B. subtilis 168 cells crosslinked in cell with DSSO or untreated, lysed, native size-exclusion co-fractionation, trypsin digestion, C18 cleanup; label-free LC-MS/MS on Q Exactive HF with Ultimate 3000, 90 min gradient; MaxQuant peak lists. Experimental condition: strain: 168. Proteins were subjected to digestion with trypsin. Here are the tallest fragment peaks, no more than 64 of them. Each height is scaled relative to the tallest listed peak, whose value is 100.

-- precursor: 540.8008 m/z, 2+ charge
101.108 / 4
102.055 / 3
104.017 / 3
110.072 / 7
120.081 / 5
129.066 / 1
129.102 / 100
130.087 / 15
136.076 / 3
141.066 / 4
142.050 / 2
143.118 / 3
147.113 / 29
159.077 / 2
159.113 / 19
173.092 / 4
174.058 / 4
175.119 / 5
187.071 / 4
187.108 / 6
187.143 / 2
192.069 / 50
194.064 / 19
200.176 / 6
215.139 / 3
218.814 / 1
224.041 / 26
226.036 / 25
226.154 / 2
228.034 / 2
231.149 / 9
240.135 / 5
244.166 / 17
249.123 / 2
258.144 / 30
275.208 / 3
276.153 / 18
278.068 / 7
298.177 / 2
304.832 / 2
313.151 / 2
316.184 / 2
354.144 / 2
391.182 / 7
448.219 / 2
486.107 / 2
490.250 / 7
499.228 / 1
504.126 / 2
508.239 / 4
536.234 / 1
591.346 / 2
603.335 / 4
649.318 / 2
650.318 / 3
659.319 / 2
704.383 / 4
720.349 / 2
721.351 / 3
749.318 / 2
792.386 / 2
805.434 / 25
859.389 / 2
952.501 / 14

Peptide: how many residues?
Its length is 9 residues.

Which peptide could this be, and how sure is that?
KFTTIVDEK
Assignment confidence: near certain, 99%

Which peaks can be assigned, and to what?
101.11,a(1)
102.06,imm(E)
120.08,imm(F)
129.10,y(1)-H2O
130.09,y(1)-NH3
147.11,y(1)
258.14,y(2)-H2O
276.15,y(2)
298.18,TTI-H2O internal
316.18,TTI internal
391.18,y(3)
490.25,y(4)
591.35,b(5)
603.34,y(5)
704.38,y(6)
952.50,y(8)

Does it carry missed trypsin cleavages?
Cleavage was missed after K1, for a total of 1.